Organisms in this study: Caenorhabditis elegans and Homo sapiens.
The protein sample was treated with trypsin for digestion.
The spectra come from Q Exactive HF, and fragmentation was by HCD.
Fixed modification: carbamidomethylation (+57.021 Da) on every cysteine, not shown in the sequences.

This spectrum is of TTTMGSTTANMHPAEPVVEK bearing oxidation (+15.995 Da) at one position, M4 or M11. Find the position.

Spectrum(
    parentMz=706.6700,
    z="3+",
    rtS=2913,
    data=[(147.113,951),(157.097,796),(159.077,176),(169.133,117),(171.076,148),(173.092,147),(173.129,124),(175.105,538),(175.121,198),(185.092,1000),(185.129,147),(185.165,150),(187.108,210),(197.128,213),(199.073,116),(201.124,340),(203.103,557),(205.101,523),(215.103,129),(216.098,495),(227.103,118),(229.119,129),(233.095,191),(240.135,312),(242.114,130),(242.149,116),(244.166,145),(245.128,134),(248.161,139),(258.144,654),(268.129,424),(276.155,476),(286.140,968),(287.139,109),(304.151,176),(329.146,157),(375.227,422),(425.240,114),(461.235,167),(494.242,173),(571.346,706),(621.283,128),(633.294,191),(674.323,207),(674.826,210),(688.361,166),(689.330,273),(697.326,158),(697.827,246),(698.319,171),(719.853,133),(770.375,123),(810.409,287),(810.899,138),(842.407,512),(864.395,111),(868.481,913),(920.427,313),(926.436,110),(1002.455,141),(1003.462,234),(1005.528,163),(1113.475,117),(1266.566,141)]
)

The answer is M11, corresponding to TTTMGSTTANM[Oxidation]HPAEPVVEK. Checked against y13^2+ at 719.853, y14^2+ at 770.375 and y16^2+ at 842.407: M11 fits, no fit for M4.

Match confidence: 99%
Assignments:
m/z 147.113: y1
m/z 276.155: y2
m/z 375.227: y3
m/z 571.346: y5
m/z 868.481: y8
m/z 1005.528: y9
m/z 719.853: y13^2+
m/z 770.375: y14^2+
m/z 842.407: y16^2+
m/z 203.103: b2
m/z 304.151: b3
m/z 258.144: y2-H2O
m/z 810.409: y16-CH4SO^2+
m/z 185.092: b2-H2O
m/z 286.140: b3-H2O
m/z 175.105: a2
m/z 169.133: int PV-CO
m/z 173.092: int TA
m/z 197.128: int PV
m/z 201.124: int VE-CO
m/z 205.101: int TM-CO
m/z 227.103: int EP
m/z 229.119: int VE
m/z 233.095: int TM
m/z 425.240: int EPVV